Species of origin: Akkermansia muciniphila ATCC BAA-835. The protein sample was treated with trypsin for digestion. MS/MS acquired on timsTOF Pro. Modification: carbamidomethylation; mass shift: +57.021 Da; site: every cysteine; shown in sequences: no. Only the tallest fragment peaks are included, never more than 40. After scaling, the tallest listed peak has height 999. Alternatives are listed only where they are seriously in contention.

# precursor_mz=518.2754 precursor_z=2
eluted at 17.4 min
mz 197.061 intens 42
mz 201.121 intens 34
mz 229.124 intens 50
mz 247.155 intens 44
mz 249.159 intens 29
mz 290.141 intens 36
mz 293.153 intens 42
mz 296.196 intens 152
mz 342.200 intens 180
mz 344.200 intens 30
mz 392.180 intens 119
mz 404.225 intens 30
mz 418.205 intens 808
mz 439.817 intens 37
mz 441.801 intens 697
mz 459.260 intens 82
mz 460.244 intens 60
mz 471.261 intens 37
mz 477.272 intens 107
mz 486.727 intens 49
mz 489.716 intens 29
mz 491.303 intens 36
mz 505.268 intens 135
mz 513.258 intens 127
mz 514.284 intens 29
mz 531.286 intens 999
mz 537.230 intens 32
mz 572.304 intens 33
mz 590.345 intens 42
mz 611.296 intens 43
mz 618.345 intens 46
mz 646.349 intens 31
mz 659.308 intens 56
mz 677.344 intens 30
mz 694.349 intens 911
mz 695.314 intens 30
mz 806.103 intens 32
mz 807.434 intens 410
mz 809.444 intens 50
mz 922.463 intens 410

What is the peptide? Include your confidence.
LDLYLGADR
Conf.: 99%
Other candidates: none close

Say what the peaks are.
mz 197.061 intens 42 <none>
mz 201.121 intens 34 <a_2>
mz 229.124 intens 50 <none>
mz 247.155 intens 44 <none>
mz 249.159 intens 29 <none>
mz 290.141 intens 36 <y_2>
mz 293.153 intens 42 <none>
mz 296.196 intens 152 <none>
mz 342.200 intens 180 <b_3>
mz 344.200 intens 30 <none>
mz 392.180 intens 119 <int DLY>
mz 404.225 intens 30 <y_7^2+>
mz 418.205 intens 808 <y_4>
mz 439.817 intens 37 <none>
mz 441.801 intens 697 <none>
mz 459.260 intens 82 <none>
mz 460.244 intens 60 <none>
mz 471.261 intens 37 <none>
mz 477.272 intens 107 <a_4>
mz 486.727 intens 49 <none>
mz 489.716 intens 29 <none>
mz 491.303 intens 36 <none>
mz 505.268 intens 135 <b_4>
mz 513.258 intens 127 <none>
mz 514.284 intens 29 <none>
mz 531.286 intens 999 <y_5>
mz 537.230 intens 32 <none>
mz 572.304 intens 33 <none>
mz 590.345 intens 42 <none>
mz 611.296 intens 43 <none>
mz 618.345 intens 46 <b_5>
mz 646.349 intens 31 <none>
mz 659.308 intens 56 <none>
mz 677.344 intens 30 <none>
mz 694.349 intens 911 <y_6>
mz 695.314 intens 30 <none>
mz 806.103 intens 32 <none>
mz 807.434 intens 410 <y_7>
mz 809.444 intens 50 <none>
mz 922.463 intens 410 <y_8>

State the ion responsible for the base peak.
Identity of m/z 531.286: y_5 - the last 5 residues (LGADR), charge 1+.

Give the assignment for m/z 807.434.
The ion observed at m/z 807.434 is y_7. It represents the last 7 residues (LYLGADR), charge 1+.